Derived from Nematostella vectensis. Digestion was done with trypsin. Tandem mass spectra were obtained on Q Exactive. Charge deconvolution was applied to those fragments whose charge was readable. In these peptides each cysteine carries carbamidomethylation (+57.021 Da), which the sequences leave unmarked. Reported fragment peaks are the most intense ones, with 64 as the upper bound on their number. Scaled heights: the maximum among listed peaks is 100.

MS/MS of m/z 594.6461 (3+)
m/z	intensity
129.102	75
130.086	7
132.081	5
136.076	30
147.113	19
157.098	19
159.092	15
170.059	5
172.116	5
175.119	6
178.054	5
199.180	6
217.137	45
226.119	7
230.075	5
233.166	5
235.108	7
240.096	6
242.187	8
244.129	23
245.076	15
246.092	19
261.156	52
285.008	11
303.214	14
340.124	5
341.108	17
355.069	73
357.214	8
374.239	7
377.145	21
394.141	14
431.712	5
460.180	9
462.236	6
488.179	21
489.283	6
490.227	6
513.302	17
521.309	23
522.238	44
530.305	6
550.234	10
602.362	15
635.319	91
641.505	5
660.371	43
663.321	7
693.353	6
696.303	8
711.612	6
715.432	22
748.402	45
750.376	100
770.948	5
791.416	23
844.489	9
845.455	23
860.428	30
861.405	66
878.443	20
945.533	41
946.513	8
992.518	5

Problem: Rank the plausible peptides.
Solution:
- (+43.01)-IIKDFMIQGGDFINK, probability 90%

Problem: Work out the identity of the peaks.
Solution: {"750.376": "y7", "635.319": "y11^2", "129.102": "a1", "861.405": "y8-NH3", "261.156": "y2", "522.238": "int. KDFM", "660.371": "b5", "860.428": "y8-H2O", "244.129": "y2-NH3", "791.416": "b6", "521.309": "y4", "377.145": "int. GGDF", "878.443": "y8", "147.113": "y1", "157.098": "b1", "513.302": "b4", "394.141": "int. DFM", "357.214": "y3-NH3", "242.187": "a2", "374.239": "y3", "130.086": "y1-NH3", "693.353": "y6", "490.227": "int. DFIN", "230.075": "int. GGD"}

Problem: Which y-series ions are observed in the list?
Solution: y1, y2, y3, y4, y6, y7, y8 and y11.